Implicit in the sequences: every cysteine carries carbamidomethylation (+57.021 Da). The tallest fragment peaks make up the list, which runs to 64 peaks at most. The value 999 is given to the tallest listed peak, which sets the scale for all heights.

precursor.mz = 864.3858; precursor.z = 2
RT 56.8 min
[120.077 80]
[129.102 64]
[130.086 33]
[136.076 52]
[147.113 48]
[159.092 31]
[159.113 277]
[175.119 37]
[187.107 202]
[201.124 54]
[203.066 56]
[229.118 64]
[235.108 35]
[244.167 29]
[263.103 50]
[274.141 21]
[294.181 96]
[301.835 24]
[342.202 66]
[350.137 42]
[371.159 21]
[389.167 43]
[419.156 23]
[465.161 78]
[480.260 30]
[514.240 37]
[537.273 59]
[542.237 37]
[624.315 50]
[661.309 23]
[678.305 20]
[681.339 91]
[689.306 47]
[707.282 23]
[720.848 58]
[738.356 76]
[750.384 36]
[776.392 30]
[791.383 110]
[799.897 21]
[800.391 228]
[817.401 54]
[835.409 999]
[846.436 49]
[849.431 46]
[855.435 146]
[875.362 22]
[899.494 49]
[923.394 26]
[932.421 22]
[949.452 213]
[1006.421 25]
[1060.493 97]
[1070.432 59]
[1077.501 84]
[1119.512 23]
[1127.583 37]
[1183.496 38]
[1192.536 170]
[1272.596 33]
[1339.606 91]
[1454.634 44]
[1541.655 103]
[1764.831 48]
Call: SVSDFDQNPGGSGWFK
How sure: confident, 99%
Chemical formula: C77H106N20O26 | Theoretical neutral mass: 1726.7587 Da | Precursor mass error: -1.0 ppm | Bond coverage: 13 of 15 | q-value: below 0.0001 | Measured neutral mass: 1726.757 Da | Residues whose order the peaks leave open: S1-V2, S12-G13
Ions assigned: 147.11 -> y1, 294.18 -> y2, 480.26 -> y3, 624.32 -> y5, 681.34 -> y6, 738.36 -> y7, 835.41 -> y8, 949.45 -> y9, 1077.50 -> y10, 1192.54 -> y11, 1339.61 -> y12, 1454.63 -> y13, 1541.66 -> y14, 187.11 -> b2, 274.14 -> b3, 389.17 -> b4, 129.10 -> y1-H2O, 130.09 -> y1-NH3, 817.40 -> y8-H2O, 932.42 -> y9-NH3, 1060.49 -> y10-NH3, 371.16 -> b4-H2O, 159.11 -> a2, 203.07 -> int SD, 235.11 -> int DF-CO, 263.10 -> int DF, 350.14 -> int SDF, 465.16 -> int SDFD, 542.24 -> int PGGSGW, 159.09 -> Imm-W

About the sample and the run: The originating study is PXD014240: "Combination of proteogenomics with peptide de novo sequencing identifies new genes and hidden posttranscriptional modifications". The specimen is from Sordaria macrospora. Digest: trypsin.